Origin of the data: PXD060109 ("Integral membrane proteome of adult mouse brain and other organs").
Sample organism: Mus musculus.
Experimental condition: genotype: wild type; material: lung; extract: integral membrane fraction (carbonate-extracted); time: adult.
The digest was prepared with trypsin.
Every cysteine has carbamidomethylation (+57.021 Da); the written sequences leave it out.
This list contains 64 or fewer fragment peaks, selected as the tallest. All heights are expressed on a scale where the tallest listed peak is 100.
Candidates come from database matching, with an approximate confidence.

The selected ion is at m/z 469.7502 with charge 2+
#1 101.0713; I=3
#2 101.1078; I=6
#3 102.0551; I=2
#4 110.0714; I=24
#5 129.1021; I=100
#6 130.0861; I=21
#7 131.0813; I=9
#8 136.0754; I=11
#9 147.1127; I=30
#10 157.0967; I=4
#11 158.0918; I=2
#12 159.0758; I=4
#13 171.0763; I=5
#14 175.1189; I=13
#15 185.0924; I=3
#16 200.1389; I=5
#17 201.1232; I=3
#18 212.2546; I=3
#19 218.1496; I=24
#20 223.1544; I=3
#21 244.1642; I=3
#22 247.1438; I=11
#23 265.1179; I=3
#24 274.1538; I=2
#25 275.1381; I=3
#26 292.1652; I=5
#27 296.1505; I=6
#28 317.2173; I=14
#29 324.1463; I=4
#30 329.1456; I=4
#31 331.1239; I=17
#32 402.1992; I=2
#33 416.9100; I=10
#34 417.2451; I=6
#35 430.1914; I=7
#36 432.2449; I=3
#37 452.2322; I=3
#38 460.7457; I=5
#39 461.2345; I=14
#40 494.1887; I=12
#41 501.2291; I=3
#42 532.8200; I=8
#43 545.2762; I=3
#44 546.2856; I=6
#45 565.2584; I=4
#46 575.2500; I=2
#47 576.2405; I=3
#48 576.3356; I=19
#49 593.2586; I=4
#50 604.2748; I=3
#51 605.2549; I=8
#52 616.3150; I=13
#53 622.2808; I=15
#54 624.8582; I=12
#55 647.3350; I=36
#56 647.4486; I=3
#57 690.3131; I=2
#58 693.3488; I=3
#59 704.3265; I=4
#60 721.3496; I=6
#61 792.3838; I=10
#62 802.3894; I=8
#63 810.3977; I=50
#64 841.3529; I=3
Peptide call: KYTNDVAK - 99%
Mods: none | Chemical formula: C41H67N11O14 | Monoisotopic mass: 937.4869 Da | Error: -1.1 ppm | Explained intensity: 67% | Bonds covered: 7 of 7 | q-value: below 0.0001 | From protein: Endosome/lysosome-associated apoptosis and autophagy regulator 1 (Elapor1, A2AFS3) | Taxon: Mus musculus | Precursor neutral mass: 937.486 Da | Residues the ladder does not order: none
Fragment ions:
ion	m/z
a1	101.1078
y1-H2O	129.1021
y1-NH3	130.0861
imm Y	136.0754
y1	147.1127
y2-H2O	200.1389
y2-NH3	201.1232
y2	218.1496
int YT	265.1179
b2-H2O	274.1538
b2-NH3	275.1381
b2	292.1652
y3	317.2173
int NDV	329.1456
int TND	331.1239
int TNDV	430.1914
y4	432.2449
prec-H2O 2+	460.7457
prec-NH3 2+	461.2345
int YTND	494.1887
y5	546.2856
b5-H2O	604.2748
b5-NH3	605.2549
b5	622.2808
y6	647.3350
b6-NH3	704.3265
b6	721.3496
b7	792.3838
y7	810.3977